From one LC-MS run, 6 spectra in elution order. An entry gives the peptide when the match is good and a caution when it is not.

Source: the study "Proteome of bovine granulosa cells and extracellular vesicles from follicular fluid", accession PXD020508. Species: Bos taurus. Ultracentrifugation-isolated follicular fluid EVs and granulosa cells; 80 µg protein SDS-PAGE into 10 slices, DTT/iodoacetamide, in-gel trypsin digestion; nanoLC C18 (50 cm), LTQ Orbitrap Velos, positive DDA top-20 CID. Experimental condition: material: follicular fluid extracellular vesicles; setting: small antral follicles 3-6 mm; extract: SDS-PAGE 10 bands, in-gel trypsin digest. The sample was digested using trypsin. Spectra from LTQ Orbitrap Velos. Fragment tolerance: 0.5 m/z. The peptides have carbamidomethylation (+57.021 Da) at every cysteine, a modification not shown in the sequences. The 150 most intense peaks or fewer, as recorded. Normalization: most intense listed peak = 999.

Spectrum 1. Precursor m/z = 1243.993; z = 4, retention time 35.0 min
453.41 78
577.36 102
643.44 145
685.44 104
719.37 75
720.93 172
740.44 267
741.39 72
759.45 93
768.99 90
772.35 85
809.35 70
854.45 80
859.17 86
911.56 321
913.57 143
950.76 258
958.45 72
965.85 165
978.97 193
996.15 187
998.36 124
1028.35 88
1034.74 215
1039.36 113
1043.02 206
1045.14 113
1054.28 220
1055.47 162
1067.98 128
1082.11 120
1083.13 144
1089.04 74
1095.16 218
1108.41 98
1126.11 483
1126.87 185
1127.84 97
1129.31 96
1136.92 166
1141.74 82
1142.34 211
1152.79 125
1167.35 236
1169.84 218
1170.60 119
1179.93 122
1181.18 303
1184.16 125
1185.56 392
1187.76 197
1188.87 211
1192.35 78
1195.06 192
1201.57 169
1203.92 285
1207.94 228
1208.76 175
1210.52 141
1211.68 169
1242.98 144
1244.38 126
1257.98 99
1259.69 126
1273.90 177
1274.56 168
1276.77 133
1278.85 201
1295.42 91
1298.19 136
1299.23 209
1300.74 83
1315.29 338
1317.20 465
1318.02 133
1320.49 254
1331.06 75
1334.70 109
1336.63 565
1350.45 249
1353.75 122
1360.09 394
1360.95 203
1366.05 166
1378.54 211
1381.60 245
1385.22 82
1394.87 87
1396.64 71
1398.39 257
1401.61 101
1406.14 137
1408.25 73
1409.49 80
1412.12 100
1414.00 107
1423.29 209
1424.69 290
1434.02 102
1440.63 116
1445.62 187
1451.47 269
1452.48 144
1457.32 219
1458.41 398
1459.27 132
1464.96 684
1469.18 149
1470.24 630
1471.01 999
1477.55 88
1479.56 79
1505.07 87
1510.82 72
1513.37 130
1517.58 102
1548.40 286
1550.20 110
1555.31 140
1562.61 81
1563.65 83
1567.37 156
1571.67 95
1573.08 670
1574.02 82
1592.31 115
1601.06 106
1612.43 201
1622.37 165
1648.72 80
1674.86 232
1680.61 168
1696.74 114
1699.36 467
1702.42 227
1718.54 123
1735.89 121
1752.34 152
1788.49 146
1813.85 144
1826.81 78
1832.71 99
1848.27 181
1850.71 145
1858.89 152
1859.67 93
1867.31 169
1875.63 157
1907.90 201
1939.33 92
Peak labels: none made
Candidates: unknown
Observed mass: 4971.943 Da

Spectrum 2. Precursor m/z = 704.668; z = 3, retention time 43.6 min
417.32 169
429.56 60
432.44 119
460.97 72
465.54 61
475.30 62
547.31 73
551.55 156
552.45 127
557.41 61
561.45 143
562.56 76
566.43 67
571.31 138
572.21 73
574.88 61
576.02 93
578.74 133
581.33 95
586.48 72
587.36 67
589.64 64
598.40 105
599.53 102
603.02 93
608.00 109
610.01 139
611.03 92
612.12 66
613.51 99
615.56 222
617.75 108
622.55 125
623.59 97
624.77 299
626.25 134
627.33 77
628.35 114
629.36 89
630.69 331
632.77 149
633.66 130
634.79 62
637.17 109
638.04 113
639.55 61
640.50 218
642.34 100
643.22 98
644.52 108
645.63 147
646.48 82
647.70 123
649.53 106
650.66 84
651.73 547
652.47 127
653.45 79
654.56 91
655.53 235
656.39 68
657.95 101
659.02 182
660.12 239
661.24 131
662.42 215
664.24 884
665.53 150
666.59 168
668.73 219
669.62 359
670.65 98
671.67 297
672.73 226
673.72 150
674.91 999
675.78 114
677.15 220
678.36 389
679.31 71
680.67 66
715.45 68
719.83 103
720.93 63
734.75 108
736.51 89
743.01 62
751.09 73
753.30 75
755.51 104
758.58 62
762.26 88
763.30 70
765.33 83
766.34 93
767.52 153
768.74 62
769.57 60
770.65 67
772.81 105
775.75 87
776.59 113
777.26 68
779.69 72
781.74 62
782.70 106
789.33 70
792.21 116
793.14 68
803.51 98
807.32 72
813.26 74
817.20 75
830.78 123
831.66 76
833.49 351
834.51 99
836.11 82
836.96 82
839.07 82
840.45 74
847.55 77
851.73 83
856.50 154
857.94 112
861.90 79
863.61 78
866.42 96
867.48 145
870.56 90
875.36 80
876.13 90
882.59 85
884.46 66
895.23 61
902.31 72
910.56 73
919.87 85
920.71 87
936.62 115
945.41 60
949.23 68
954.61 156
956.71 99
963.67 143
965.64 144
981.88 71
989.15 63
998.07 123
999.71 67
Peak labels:
475.30	y4
736.51	y7 +SSS
833.49	y8 +P
655.53	y13^2+
963.67	y19^2+
803.51	b8
640.50	b13^2+
561.45	y11^2+ or b6
834.51	y8 isotope
Candidates: {"VSSASEIESTSNSPSSSSLQK": "90%"}
Modified residues: none | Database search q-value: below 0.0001 | Taxon: Bos taurus | Observed mass: 2110.982 Da

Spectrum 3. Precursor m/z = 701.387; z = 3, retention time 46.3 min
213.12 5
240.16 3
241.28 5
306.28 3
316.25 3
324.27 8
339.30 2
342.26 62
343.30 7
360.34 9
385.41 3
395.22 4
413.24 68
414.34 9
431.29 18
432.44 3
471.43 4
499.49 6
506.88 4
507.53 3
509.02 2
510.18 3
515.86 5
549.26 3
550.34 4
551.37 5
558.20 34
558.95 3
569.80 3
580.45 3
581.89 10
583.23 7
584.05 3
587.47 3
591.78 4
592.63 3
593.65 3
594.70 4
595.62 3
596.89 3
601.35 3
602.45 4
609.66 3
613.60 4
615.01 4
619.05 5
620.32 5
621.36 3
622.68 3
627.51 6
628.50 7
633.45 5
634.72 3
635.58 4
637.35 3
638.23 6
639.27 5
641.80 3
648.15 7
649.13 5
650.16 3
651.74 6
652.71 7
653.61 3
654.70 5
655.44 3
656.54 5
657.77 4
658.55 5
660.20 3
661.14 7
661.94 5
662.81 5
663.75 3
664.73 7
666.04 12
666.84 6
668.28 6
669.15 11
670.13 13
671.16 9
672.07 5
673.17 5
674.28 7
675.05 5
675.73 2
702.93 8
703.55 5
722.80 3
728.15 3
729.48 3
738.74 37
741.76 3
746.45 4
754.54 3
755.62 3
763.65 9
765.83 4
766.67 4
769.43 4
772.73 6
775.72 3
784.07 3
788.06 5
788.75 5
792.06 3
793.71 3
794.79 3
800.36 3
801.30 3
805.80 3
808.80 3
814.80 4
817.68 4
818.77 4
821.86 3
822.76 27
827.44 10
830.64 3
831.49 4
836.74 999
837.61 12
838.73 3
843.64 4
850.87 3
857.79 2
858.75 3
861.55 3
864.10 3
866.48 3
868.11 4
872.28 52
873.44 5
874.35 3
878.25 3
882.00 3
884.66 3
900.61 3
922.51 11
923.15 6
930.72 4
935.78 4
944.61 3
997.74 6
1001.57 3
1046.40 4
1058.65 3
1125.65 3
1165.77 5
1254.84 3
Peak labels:
738.74	y15^2+
836.74	y17^2+ +PV
558.20	y17^3+
872.28	y18^2+ +A
342.26	b3-H2O
Candidates: {"(ac)-SETAPVAPAAPAPAEKTPVKK": "60%"}
Observed mass: 2101.139 Da

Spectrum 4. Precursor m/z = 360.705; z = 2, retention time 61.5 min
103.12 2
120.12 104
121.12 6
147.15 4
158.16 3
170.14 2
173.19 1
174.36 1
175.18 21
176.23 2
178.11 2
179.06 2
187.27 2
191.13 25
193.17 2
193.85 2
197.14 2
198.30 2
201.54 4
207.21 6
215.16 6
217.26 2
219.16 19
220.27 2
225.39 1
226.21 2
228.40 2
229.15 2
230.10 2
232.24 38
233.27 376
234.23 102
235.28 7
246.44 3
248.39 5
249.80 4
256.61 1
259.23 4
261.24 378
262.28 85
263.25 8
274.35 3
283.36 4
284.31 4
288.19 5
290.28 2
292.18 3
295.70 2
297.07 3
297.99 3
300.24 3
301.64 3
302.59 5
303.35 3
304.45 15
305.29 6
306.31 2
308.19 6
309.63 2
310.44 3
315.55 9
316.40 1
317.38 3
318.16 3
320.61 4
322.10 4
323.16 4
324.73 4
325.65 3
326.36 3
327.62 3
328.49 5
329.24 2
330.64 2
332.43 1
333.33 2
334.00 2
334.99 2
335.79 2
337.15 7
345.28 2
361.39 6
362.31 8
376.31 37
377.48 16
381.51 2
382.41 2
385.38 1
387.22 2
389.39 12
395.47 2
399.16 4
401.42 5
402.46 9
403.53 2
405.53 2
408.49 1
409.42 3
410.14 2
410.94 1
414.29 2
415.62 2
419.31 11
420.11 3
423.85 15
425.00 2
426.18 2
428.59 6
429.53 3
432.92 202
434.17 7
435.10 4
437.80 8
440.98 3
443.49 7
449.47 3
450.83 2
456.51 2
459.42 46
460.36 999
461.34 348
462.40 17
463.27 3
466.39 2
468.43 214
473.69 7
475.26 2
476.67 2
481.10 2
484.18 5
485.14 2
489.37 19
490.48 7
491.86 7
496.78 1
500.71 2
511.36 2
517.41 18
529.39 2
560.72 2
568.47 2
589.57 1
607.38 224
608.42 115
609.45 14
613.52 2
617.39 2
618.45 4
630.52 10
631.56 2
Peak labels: none made
Candidates: no confident match
Observed mass: 719.395 Da

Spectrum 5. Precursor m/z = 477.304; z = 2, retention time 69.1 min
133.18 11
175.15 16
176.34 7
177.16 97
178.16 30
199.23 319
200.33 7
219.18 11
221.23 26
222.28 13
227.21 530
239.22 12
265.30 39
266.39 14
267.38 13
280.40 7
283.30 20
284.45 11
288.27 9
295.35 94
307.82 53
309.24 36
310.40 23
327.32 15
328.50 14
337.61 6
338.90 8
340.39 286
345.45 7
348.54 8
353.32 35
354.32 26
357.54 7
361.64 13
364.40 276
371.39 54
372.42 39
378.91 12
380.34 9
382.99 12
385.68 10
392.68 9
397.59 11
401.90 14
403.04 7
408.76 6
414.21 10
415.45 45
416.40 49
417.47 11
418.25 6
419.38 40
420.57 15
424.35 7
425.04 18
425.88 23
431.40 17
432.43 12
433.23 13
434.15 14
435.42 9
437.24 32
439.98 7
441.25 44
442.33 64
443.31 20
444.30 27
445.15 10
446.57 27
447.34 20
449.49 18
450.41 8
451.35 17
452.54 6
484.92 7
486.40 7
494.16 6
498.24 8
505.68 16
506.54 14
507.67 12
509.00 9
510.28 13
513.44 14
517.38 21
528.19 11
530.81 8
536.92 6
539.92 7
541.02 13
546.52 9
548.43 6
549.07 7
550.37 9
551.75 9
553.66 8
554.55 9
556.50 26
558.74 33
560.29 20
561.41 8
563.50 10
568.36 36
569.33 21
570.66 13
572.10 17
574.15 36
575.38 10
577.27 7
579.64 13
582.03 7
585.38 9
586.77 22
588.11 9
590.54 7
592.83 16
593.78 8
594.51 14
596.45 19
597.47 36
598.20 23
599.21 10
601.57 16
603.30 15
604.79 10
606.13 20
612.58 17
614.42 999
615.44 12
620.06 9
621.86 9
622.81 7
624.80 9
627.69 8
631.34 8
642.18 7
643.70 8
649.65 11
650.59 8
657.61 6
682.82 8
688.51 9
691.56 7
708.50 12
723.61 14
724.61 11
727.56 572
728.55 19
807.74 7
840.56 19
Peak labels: none made
Candidates: unassigned
Observed mass: 952.593 Da

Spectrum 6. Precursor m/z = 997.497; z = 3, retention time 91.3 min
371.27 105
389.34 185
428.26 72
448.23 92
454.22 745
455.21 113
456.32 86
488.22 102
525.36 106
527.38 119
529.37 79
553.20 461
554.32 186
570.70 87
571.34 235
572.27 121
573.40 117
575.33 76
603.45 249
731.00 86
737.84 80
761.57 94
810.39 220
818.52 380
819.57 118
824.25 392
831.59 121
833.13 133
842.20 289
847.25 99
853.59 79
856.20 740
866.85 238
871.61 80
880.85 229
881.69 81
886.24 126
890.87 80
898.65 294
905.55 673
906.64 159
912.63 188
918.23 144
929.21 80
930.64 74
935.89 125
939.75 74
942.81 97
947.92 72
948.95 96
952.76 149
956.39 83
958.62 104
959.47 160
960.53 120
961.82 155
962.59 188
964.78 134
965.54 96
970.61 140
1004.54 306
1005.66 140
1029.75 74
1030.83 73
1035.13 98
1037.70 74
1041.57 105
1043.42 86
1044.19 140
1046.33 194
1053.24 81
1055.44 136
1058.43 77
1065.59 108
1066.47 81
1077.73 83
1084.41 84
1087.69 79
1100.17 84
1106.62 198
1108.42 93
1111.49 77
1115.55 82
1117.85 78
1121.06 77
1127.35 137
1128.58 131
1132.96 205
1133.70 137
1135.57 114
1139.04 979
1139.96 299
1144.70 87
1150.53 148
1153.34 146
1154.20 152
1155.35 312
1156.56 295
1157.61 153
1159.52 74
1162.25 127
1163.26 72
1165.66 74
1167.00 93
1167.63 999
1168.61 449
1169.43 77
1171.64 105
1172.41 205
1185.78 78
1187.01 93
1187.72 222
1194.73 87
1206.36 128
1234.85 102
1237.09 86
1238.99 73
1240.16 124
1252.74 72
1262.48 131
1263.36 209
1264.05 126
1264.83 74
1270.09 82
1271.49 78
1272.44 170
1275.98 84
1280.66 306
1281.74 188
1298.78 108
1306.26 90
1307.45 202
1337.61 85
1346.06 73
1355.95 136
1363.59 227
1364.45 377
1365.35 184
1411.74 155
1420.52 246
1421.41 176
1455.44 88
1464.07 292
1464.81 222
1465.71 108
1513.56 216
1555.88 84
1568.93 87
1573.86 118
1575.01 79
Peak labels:
603.45	y5
761.57	y7 +SA
818.52	y8 +G
905.55	y9 +S
1004.54	y10 +V
1167.63	y11 +Y
1280.66	y12 +I
737.84	y14^2+ +GH
918.23	y18^2+
1139.04	y22^2+
1272.44	y25^2+ +GLP
1346.06	y26^2+ +F
448.23	b3 +NWF
1041.57	b9
1298.78	b12 +DAA
1573.86	b15 +M(ox)AG
856.20	b16^2+ +H
912.63	b17^2+ +I
1115.55	b21^2+
1194.73	b23^2+ +SA
939.75	b27^3+
1185.78	b23-H2O^2+
488.22	b4-NH3 or y4-H2O
847.25	y16^2+ or b16-H2O^2+
819.57	y8 isotope
906.64	y9 isotope
1005.66	y10 isotope
1168.61	y11 isotope
1281.74	y12 isotope
1575.01	b15 isotope
Candidates: {"NWFGLPGRLDAAM(ox)AGHIYVSGSAPSFPR": "99%"}
Modified residues: oxidation on M13 | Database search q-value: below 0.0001 | Taxon: Bos taurus | Observed mass: 2989.469 Da